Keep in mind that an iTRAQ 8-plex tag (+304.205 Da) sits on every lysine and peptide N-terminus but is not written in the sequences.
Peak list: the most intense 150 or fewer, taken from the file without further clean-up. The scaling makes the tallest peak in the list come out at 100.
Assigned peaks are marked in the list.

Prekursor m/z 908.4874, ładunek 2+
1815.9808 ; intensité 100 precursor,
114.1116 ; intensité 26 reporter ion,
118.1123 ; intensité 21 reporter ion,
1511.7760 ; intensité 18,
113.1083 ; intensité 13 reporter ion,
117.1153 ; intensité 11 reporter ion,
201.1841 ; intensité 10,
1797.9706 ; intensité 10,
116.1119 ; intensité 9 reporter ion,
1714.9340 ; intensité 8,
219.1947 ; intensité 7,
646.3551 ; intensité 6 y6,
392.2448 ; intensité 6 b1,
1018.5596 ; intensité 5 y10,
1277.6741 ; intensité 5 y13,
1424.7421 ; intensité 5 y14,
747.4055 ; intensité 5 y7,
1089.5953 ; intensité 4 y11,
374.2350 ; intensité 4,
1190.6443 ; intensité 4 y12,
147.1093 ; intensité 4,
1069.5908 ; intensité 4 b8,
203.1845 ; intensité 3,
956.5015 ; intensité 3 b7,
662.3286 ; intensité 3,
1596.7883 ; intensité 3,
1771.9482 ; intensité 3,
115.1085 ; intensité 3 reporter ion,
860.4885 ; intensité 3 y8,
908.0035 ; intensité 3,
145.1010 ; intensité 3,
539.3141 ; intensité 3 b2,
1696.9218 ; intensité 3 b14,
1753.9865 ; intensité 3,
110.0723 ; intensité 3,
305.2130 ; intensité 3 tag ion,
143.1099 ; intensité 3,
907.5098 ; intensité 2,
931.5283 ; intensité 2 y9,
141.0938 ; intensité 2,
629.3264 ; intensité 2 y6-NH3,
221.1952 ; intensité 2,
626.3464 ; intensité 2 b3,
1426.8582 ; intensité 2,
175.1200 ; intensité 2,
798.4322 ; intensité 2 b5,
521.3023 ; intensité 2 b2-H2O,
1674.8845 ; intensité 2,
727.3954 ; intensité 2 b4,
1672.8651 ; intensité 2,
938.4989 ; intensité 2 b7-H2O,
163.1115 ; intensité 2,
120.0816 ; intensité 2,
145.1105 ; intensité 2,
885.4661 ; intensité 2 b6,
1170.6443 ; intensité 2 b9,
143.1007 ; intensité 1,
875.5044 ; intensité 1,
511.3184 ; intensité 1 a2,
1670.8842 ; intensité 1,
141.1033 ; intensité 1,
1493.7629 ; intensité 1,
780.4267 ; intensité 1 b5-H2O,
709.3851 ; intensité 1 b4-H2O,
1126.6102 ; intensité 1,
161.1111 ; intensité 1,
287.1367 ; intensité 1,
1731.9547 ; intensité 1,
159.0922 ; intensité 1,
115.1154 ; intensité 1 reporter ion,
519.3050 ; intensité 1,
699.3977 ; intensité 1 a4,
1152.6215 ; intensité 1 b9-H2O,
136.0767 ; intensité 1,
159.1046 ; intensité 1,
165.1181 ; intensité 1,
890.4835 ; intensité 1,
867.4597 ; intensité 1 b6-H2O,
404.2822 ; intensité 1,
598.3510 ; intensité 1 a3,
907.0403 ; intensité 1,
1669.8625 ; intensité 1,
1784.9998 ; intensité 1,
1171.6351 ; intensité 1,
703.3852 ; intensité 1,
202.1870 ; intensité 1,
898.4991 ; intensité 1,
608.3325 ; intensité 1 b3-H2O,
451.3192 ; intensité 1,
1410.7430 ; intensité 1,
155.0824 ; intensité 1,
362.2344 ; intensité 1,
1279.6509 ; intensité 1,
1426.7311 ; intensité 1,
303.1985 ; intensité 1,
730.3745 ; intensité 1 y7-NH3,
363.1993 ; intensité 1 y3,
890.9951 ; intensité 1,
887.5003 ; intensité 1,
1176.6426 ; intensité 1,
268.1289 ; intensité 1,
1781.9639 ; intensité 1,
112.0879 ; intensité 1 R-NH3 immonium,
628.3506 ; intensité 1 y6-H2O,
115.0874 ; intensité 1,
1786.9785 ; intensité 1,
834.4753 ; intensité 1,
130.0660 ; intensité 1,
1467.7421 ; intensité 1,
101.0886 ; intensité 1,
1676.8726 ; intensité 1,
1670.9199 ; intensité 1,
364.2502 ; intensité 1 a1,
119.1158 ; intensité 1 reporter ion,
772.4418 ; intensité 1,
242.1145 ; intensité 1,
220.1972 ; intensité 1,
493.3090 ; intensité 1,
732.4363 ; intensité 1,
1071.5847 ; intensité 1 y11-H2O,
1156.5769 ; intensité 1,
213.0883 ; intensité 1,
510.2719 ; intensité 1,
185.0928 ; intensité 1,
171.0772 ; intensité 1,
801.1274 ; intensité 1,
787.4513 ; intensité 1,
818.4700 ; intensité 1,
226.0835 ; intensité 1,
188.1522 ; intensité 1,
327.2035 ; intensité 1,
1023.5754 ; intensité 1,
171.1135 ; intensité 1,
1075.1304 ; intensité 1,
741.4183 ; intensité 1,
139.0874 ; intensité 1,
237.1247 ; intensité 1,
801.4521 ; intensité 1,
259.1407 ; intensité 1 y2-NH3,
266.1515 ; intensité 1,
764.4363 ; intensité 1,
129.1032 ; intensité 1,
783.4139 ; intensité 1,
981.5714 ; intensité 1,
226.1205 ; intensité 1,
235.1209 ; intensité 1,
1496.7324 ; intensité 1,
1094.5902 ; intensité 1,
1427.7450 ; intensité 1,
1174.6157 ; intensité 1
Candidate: SFSTASAITPSVSRT
Posterior probability: 0.99
Not ruled out: n/a
Precursor error: -4.3 ppm
Bond coverage: 11 of 14
Source protein: Keratin, type II cytoskeletal 5 (KRT5, P13647)
Species: Homo sapiens
Precursor neutral mass: 1814.960 Da
Order not fixed by the main ion series: P10-V12, S13-R14

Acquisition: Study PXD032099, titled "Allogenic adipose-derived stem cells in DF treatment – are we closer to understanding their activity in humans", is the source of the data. The sample material stems from Homo sapiens. Experimental condition: material: wound scraping; clinical group: neuropathic diabetic foot ulcer. The protease here was trypsin. Mass spectrometer: Q Exactive. Peaks come from MaxQuant's processed lists, in which most multiply charged fragments are given as 1+.